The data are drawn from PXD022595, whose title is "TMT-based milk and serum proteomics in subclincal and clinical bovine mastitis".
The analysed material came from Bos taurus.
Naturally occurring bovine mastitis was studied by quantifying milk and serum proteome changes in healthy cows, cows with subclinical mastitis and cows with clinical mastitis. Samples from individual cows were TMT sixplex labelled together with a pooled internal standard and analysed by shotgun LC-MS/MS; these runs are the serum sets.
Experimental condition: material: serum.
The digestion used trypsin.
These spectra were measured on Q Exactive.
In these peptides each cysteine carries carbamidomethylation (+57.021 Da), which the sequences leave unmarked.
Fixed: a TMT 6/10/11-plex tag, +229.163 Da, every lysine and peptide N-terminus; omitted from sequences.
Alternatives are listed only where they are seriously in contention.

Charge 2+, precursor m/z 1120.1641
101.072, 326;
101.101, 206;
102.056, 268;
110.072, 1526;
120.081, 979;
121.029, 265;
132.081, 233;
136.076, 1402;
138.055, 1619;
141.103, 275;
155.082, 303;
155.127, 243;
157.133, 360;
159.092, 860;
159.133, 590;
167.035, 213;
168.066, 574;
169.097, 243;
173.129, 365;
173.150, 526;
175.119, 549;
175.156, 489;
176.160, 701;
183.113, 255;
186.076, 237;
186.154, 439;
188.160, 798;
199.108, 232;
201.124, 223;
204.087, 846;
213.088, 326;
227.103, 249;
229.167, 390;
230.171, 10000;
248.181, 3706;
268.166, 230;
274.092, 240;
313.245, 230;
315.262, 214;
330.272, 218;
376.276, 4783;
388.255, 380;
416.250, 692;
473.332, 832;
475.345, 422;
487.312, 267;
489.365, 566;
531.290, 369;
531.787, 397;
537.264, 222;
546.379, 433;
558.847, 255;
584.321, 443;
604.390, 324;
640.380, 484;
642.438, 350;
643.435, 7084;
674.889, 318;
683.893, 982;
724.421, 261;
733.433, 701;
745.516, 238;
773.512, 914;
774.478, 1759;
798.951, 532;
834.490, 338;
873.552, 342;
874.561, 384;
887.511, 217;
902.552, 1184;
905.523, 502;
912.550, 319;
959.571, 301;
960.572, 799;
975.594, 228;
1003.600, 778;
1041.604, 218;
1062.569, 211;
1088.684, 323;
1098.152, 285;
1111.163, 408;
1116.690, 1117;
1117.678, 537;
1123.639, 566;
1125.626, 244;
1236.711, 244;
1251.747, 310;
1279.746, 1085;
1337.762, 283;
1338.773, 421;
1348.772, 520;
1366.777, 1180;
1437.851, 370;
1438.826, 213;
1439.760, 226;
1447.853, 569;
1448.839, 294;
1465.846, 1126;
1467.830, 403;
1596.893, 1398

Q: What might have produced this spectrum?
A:
- WKETLYSVMPGLK, probability 99%

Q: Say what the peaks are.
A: 230.17 (intact tag) | 643.44 (y4) | 376.28 (y1) | 774.48 (y5) | 136.08 (imm(Y)) | 1596.89 (b9) | 902.55 (b3) | 1366.78 (b7) | 1465.85 (b8) | 1116.69 (b5) | 1279.75 (b6) | 683.89 (b7^2) | 773.51 (b2) | 159.09 (imm(W)) | 960.57 (y7) | 1003.60 (b4) | 733.43 (b8^2) | 416.25 (b1) | 1447.85 (b8-18) | 489.37 (y2) | 1123.64 (y8) | 798.95 (b9^2) | 1348.77 (b7-18) | 640.38 (b6^2) | 546.38 (y3) | 1338.77 (y10 13C) | 1111.16 (p-18^2) | 874.56 (a3) | 388.26 (a1) | 1437.85 (a8) | 873.55 (y6) | 1088.68 (a5) | 912.55 (y12^2) | 674.89 (b7-18^2) | 1251.75 (a6) | 155.08 (internal PG) | 1448.84 (b8-17) | 1337.76 (y10) | 102.06 (imm(E)) | 487.31 (internal KE) | 724.42 (b8-18^2) | 1236.71 (y9) | 745.52 (a2) | 268.17 (internal PGL)

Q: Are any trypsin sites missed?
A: Yes, 1: after K2.

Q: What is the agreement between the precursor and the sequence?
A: That is an error of +3.6 ppm, since the calculated m/z is 1120.1600.

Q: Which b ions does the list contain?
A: b1, b2, b3, b4, b5, b6, b7, b8 and b9.